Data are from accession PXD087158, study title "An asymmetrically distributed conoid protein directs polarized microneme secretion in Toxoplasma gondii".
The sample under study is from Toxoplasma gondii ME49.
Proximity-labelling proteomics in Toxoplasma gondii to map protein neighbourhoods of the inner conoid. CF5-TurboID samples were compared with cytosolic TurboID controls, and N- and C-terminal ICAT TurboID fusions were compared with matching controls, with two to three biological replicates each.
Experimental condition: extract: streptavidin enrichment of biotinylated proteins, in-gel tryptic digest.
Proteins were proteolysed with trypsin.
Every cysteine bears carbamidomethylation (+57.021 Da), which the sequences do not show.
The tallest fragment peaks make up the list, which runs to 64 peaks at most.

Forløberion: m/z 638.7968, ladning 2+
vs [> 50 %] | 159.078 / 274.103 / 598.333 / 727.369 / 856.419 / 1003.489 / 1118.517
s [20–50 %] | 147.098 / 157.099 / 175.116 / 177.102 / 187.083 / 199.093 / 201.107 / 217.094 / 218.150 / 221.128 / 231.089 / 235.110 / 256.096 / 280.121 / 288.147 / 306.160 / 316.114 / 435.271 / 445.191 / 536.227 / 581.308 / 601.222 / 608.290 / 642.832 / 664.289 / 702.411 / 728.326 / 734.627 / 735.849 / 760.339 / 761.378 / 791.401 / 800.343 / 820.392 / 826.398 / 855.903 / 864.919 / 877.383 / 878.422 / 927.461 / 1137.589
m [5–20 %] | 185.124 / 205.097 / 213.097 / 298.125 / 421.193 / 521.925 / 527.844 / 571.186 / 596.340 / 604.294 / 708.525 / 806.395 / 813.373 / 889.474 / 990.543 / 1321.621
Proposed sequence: GTDFEEYFLR
Posterior probability: 0.99
Modified residues: none
Molecular formula: C59H81N13O19
Cleavages seen: 7 of 9
Protein: RNA helicase (DDX6, A0A125YUU4)
Protein positions: 101-110
Protein's organism: Toxoplasma gondii
Observed mass: 1275.579 Da
Residues whose order the peaks leave open: G1-T2, F8-L9
Peak labels: 159.078 b2 | 175.116 y1 | 256.096 b3-18 | 274.103 b3 | 435.271 y3 | 581.308 y4-17 | 598.333 y4 | 727.369 y5 | 856.419 y6 | 1003.489 y7 | 1118.517 y8